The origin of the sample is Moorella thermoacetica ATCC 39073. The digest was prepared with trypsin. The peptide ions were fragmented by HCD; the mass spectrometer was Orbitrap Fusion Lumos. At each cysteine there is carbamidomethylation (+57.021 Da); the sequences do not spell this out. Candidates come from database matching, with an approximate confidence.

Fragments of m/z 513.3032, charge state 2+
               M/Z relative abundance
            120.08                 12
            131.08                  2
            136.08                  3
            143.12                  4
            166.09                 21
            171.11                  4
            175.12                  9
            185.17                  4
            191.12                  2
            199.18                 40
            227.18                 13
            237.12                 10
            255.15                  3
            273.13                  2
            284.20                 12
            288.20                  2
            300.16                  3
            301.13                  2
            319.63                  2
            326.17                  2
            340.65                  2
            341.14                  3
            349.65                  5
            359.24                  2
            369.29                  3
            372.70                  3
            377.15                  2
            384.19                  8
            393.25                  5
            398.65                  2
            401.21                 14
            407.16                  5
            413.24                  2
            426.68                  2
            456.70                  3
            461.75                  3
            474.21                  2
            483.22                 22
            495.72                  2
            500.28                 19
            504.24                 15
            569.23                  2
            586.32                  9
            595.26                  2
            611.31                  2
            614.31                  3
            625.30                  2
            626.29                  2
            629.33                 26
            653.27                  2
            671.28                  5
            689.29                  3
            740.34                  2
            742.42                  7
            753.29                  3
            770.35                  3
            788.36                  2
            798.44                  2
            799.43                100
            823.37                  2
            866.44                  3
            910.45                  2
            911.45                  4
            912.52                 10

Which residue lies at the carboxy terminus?
Arginine, R.

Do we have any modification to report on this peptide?
None.

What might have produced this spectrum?
LLGLEVPER 0.99

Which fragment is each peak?
143.12: int(LG-CO)
171.11: int(LG)
175.12: y1
199.18: a2
227.18: b2
284.20: b3
300.16: int(GLE)
326.17: int(EVP)
384.19: y3-NH3
401.21: y3
413.24: int(LGLE)
500.28: y4
611.31: y5-H2O
629.33: y5
742.42: y6
799.43: y7
912.52: y8

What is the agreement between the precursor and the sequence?
Calculated m/z 513.3031 implies an error of +0.1 ppm.